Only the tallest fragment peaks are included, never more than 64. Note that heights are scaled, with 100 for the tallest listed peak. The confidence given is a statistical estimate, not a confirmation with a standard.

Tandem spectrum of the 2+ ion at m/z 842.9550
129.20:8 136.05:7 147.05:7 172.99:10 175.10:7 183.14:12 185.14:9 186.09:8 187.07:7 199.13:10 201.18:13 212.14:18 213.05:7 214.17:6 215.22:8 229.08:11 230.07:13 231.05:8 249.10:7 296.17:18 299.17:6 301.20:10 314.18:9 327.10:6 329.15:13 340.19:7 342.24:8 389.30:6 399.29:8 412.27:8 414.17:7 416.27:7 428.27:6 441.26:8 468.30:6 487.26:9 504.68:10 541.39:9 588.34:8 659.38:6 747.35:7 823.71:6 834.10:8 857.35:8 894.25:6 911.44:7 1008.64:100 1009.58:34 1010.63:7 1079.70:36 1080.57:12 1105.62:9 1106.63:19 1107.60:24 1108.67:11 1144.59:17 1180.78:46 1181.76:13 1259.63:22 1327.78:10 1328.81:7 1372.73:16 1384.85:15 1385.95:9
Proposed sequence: ATGAGFTAPQIELVGPR
Estimated probability: 0.50
Not ruled out: ATGAGFTAPQLELVGPR (confidence 0.50)
Leucine and isoleucine cannot be told apart here.
Fragment assignments (first sequence):
* 172.99 = b2
* 175.10 = y1
* 212.14 = b3-H2O
* 230.07 = b3
* 301.20 = b4
* 329.15 = y3
* 340.19 = b5-H2O
* 428.27 = y4
* 487.26 = b6-H2O
* 541.39 = y5
* 588.34 = b7-H2O
* 659.38 = b8-H2O
* 834.10 = prec-H2O++
* 911.44 = y8
* 1008.64 = y9
* 1009.58 = y9 M+1
* 1079.70 = y10
* 1080.57 = y10 M+1
* 1144.59 = b12
* 1180.78 = y11
* 1181.76 = y11 M+1
* 1327.78 = y12
* 1384.85 = y13
* 1385.95 = y13 M+1

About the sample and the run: Source species: Mus musculus. Proteins were subjected to digestion with trypsin. Acquisition: HCD on Orbitrap Fusion Lumos. Fragment m/z values are accurate only to about 0.5.